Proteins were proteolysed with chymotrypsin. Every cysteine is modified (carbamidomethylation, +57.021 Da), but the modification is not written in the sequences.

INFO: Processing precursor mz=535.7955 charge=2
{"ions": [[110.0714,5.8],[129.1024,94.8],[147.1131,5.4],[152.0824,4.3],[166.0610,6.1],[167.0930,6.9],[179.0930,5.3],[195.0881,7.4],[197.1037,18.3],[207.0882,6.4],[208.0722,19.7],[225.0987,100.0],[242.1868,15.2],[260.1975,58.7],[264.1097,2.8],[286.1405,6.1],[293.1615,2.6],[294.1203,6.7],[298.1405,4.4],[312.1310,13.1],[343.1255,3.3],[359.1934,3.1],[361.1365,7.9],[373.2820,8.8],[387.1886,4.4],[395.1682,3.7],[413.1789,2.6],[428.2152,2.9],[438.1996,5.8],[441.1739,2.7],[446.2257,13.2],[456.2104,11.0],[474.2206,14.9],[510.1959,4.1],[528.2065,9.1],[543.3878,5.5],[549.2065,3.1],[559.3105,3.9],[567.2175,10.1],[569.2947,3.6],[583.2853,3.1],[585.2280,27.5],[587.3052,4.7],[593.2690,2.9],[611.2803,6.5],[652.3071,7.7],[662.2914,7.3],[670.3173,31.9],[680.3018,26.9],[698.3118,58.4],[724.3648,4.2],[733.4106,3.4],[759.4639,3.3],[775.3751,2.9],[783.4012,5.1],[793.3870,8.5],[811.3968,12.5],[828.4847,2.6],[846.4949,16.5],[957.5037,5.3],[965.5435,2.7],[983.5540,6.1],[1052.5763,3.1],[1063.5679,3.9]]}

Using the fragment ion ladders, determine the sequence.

The precursor ion (m/z 535.7955, charge 2+) has a neutral mass of 1069.576 Da.

Reading from the C-terminal end, the y series starts at water plus a proton (19.018):
y2 260.1975: +241.1797 = a gap that may be K + L/I (this step gives no order)
y3 373.2820: +113.0845 = L/I
y5 543.3878: +170.1058 = a gap that may be A + V, or G + L/I (this step gives no order)
y7 759.4639: +216.0761 = a gap that may be D + T, or E + S (this step gives no order)
y8 846.4949: +87.0310 = S
y9 983.5540: +137.0591 = H
Between the last y ion and the whole peptide (MH+): 87.03 = S

The b series is read from the N-terminus and starts from a proton (1.007):
b2 225.0987: +224.0914 = a gap that may be H + S (this step gives no order)
b3 312.1310: +87.0323 = S
b4 413.1789: +101.0479 = T
b5 528.2065: +115.0276 = D
b6 585.2280: +57.0215 = G
b7 698.3118: +113.0838 = L/I
b8 811.3968: +113.0850 = L/I
Spacing between the final b ion and MH+ minus water: 241.18 = a gap that may be K + L/I (this step gives no order)

What the steps support is SHSTDGLL[gap 241.1797]; they leave the rest open. Each L may be isoleucine.

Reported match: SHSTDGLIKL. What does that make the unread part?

241.1797 Da is KL, whose residues add up to 241.179.
The peptide's calculated mass is 1069.577 Da.

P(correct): 0.99
Assigned peaks: {"110.0714": "immonium H", "197.1037": "a2", "207.0882": "b2-H2O", "225.0987": "b2", "242.1868": "y2-H2O", "260.1975": "y2", "286.1405": "DGL internal", "294.1203": "b3-H2O", "312.1310": "b3", "361.1365": "STDG internal", "373.2820": "y3", "387.1886": "TDGL internal", "395.1682": "b4-H2O", "413.1789": "b4", "441.1739": "HSTD internal", "510.1959": "b5-H2O", "528.2065": "b5", "543.3878": "y5", "567.2175": "b6-H2O", "585.2280": "b6", "670.3173": "a7", "680.3018": "b7-H2O", "698.3118": "b7", "759.4639": "y7", "783.4012": "a8", "793.3870": "b8-H2O", "811.3968": "b8", "828.4847": "y8-H2O", "846.4949": "y8", "965.5435": "y9-H2O", "983.5540": "y9"}